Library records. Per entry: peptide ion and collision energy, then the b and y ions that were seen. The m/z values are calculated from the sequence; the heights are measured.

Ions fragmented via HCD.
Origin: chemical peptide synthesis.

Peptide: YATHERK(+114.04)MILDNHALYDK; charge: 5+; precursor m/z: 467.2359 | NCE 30
BEGIN PEAKS
[147.1128,84%] = y1
[235.1077,18%] = b2
[262.1397,61%] = y2
[336.1554,5%] = b3
[373.6952,35%] = y6^2
[425.2031,69%] = y3
[430.7167,86%] = y7^2
[488.2302,46%] = y8^2
[491.5820,7%] = b11^3
[500.7516,18%] = b7^2
[525.6047,12%] = y12^3
[538.2871,90%] = y4
[544.7722,54%] = y9^2
[566.2719,32%] = b8^2
[577.6384,9%] = y13^3
[598.9617,16%] = b14^3
[601.3142,10%] = y10^2
[609.3243,100%] = y5
[620.6526,31%] = y14^3
[622.8138,13%] = b9^2
[666.3389,50%] = y15^3
[736.8694,20%] = b11^2
[746.3832,14%] = y6
[793.8908,15%] = b12^2
[975.4531,11%] = y8
END PEAKS

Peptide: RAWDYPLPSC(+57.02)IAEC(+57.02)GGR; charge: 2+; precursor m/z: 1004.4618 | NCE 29
BEGIN PEAKS
[175.1190,4%] = y1
[228.1455,2%] = b2
[289.1619,2%] = y3
[414.2248,2%] = b3
[449.1925,11%] = y4
[529.2518,100%] = b4
[692.3151,10%] = b5
[740.3396,2%] = y13^2
[902.4519,9%] = b7
[1106.4717,7%] = y10
[1219.5558,2%] = y11
[1316.6085,17%] = y12
[1359.6514,2%] = b11
[1430.6885,2%] = b12
[1479.6719,61%] = y13
[1559.7311,7%] = b13
[1594.6989,3%] = y14
[1851.8153,2%] = y16
END PEAKS

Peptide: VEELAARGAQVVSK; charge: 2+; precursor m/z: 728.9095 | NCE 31
BEGIN PEAKS
[147.1128,30%] = y1
[229.1183,30%] = b2
[234.1448,100%] = y2
[333.2133,37%] = y3
[358.1609,27%] = b3
[432.2816,9%] = y4
[449.2431,3%] = b9^2
[471.2449,7%] = b4
[493.7907,3%] = y10^2
[513.2723,45%] = b10^2
[542.2820,5%] = b5
[550.3328,16%] = y11^2
[560.3402,3%] = y5
[562.8066,19%] = b11^2
[612.3408,3%] = b12^2
[614.8541,30%] = y12^2
[655.8568,6%] = b13^2
[679.3754,15%] = y13^2
[688.3988,8%] = y7
[769.4203,9%] = b7
[826.4418,1%] = b8
[844.4999,3%] = y8
[897.4789,13%] = b9
[915.5370,9%] = y9
[986.5742,16%] = y10
[1025.5375,49%] = b10
[1099.6582,6%] = y11
[1124.6058,60%] = b11
[1223.6743,70%] = b12
[1228.7008,12%] = y12
[1310.7063,17%] = b13
[1357.7434,2%] = y13
END PEAKS

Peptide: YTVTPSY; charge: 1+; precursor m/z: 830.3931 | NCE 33
BEGIN PEAKS
[182.0812,3%] = y1
[265.1183,21%] = b2
[269.1132,25%] = y2
[364.1867,3%] = b3
[366.1660,100%] = y3
[465.2344,11%] = b4
[467.2137,24%] = y4
[649.3192,1%] = b6
END PEAKS

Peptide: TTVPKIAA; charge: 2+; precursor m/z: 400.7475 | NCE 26
BEGIN PEAKS
[161.0921,4%] = y2
[203.1026,31%] = b2
[250.1656,4%] = y5^2
[274.1761,3%] = y3
[299.6998,4%] = y6^2
[402.2711,6%] = y4
[499.3239,100%] = y5
[598.3923,41%] = y6
[640.4028,2%] = b6
[699.4399,4%] = y7
[711.4399,2%] = b7
END PEAKS

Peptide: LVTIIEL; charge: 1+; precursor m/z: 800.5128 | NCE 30
BEGIN PEAKS
[213.1598,12%] = b2
[261.1445,18%] = y2
[314.2074,65%] = b3
[374.2286,31%] = y3
[427.2915,100%] = b4
[540.3755,42%] = b5
[588.3603,9%] = y5
[669.4182,18%] = b6
END PEAKS